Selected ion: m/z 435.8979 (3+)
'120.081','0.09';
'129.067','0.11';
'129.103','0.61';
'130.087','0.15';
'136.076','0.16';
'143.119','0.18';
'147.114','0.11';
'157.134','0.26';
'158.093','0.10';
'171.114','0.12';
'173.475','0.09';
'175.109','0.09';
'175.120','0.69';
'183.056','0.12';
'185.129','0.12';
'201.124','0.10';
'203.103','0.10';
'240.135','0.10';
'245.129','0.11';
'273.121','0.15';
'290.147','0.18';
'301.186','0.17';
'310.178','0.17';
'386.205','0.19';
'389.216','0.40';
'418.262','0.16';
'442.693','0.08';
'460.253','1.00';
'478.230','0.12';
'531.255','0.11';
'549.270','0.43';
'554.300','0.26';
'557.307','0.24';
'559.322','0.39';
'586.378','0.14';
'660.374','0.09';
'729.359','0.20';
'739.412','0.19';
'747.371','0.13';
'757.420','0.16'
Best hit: AGEKYPTVAVDR
Probability: 99%
Also possible: none found
Precursor error: -0.5 ppm | Matched intensity: 62% | Protein's organism: Nitratidesulfovibrio vulgaris | Observed mass: 1304.672 Da | Residues whose order the peaks leave open: A1-G2, E3-K4
Assignments: y1 at 175.120, y2 at 290.147, y3 at 389.216, y4 at 460.253, y5 at 559.322, y6 at 660.374, y7 at 757.420, b2 at 129.067, b4 at 386.205, b5 at 549.270, b7 at 747.371, y1-NH3 at 158.093, y2-NH3 at 273.121, y7-H2O at 739.412, b5-H2O at 531.255, b7-H2O at 729.359, internal-VA-CO at 143.119, internal-VA at 171.114, internal-TV at 201.124, internal-GEKY at 478.230, imm(Y) at 136.076

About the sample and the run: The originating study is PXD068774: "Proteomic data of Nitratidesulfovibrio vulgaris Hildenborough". Species: Nitratidesulfovibrio vulgaris str. Hildenborough. Digested with trypsin. The instrument was Orbitrap Fusion, and the fragmentation method was HCD.